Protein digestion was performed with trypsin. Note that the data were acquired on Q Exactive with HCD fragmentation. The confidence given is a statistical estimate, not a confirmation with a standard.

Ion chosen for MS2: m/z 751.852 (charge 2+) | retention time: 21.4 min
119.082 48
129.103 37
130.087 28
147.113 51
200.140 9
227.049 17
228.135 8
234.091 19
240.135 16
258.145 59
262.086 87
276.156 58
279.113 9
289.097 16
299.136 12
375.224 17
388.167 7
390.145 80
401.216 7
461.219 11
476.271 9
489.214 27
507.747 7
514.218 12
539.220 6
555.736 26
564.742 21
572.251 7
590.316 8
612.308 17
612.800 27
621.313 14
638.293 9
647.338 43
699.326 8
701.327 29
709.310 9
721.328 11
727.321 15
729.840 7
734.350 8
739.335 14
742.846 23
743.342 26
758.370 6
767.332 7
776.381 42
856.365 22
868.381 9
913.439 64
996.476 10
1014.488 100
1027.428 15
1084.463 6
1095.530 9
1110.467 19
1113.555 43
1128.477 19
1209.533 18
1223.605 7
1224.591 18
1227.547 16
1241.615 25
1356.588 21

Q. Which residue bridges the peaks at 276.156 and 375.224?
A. The observed gap, 99.068, agrees with the residue mass of valine (V), 99.068.

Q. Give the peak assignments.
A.
147.11 y1 +K
276.16 y2 +E
375.22 y3 +V
476.27 y4 +T
590.32 y5 +N
647.34 y6 +G
776.38 y7 +E
913.44 y8 +H
1014.49 y9 +T
507.75 y9 2+
1113.56 y10 +V
1241.62 y11 +Q
621.31 y11 2+
701.33 y12 2+ +C[+57.0215]
262.09 b2 +TC[+57.0215]
390.15 b3 +Q
489.21 b4 +V
727.32 b6 +TH
856.37 b7 +E
1027.43 b9 +GN
514.22 b9 2+
1128.48 b10 +T
564.74 b10 2+
1227.55 b11 +V
1356.59 b12 +E
129.10 y1-H2O
130.09 y1-NH3
258.15 y2-H2O
758.37 y7-H2O
996.48 y9-H2O
1223.61 y11-H2O
1224.59 y11-NH3
612.31 y11-H2O 2+
612.80 y11-NH3 2+
572.25 b5-H2O
709.31 b6-H2O
1110.47 b10-H2O
555.74 b10-H2O 2+
1209.53 b11-H2O
234.09 a2
461.22 a4
699.33 a6
742.85 prec-H2O 2+
743.34 prec-NH3 2+
200.14 internal-QV-CO
228.14 internal-QV
289.10 internal-C[+57.0215]Q
388.17 internal-C[+57.0215]QV

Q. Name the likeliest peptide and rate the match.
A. TC[+57.0215]QVTHEGNTVEK [0.99]